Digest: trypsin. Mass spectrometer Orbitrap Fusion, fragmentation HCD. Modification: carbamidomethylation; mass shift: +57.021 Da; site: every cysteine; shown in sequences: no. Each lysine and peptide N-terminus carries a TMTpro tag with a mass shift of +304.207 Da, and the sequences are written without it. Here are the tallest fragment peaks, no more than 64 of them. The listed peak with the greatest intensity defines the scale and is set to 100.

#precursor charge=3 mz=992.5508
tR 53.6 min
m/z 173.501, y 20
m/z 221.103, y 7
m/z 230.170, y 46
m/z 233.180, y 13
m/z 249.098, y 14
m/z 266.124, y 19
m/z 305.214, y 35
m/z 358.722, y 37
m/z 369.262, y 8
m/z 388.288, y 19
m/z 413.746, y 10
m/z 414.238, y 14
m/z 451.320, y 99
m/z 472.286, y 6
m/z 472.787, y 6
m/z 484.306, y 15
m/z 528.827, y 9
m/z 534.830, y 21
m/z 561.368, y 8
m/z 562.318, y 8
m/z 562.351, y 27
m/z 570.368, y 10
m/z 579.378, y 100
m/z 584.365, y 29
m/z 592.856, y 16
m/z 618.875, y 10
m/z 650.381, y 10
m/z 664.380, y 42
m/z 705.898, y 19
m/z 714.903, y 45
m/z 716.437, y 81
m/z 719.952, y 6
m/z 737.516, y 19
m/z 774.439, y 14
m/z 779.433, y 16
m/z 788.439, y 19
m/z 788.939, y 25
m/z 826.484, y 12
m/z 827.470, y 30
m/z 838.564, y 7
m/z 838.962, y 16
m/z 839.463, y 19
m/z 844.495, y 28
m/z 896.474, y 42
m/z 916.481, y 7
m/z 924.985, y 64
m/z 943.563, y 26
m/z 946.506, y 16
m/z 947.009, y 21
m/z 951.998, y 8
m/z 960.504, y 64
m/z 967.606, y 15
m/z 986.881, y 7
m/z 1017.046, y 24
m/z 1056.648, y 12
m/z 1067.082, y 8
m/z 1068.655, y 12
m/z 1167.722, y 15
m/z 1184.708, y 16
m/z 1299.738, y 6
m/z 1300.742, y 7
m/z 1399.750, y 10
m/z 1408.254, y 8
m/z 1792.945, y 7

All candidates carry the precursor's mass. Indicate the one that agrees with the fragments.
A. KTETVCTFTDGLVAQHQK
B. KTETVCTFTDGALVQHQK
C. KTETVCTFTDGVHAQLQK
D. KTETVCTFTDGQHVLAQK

KTETVCTFTDGALVQHQK, choice B. Totals of matched b and y ions: 25 for A, 29 for B, 22 for C and 22 for D.

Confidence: 99%
Fragment assignments: 451.320 y1, 579.378 y2, 716.437 y3, 358.722 y3^2+, 844.495 y4, 943.563 y5, 472.286 y5^2+, 1056.648 y6, 528.827 y6^2+, 1184.708 y8, 592.856 y8^2+, 1299.738 y9, 737.516 b1, 369.262 b1^2+, 838.564 b2, 967.606 b3, 484.306 b3^2+, 1068.655 b4, 534.830 b4^2+, 1167.722 b5, 584.365 b5^2+, 664.380 b6^2+, 714.903 b7^2+, 788.439 b8^2+, 838.962 b9^2+, 896.474 b10^2+, 924.985 b11^2+, 960.504 b12^2+, 1017.046 b13^2+, 561.368 y2-H2O, 562.351 y2-NH3, 826.484 y4-H2O, 827.470 y4-NH3, 414.238 y4-NH3^2+, 705.898 b7-H2O^2+, 779.433 b8-H2O^2+, 916.481 b11-NH3^2+, 951.998 b12-NH3^2+, 986.881 prec-NH3^3+, 266.124 int. QH, 305.214 cleaved tag, 472.787 y5^2+ isotope, 788.939 b8^2+ isotope, 839.463 b9^2+ isotope, 1300.742 y9 isotope